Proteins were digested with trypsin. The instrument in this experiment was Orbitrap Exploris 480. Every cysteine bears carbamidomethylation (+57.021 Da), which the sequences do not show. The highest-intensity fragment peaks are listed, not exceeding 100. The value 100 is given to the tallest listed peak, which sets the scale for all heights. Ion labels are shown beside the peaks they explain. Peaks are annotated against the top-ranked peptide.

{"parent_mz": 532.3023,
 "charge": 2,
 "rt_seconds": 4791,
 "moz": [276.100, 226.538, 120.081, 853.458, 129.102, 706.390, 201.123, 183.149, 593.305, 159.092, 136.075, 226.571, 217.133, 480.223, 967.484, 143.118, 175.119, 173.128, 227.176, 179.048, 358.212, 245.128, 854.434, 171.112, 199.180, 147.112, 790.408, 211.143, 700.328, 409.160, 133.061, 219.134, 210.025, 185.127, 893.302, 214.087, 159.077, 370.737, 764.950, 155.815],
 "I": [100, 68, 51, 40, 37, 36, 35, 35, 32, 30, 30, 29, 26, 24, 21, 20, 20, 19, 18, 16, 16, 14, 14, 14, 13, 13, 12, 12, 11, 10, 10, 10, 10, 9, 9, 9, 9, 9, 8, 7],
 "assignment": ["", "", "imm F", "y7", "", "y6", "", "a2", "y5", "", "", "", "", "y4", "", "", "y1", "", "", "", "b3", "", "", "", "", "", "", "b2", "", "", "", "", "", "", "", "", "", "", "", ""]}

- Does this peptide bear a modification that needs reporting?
  Modifications to report: none.

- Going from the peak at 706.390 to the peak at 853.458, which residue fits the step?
  Taking the difference yields 147.068, in agreement with phenylalanine (F), residue mass 147.068.

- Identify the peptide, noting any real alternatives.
  LPFIIMSSR [99%]

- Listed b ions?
  b2 and b3.

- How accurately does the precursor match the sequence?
  By calculation the m/z is 532.3021, which means an error of +0.4 ppm.

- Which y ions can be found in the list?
  y1, y4, y5, y6 and y7.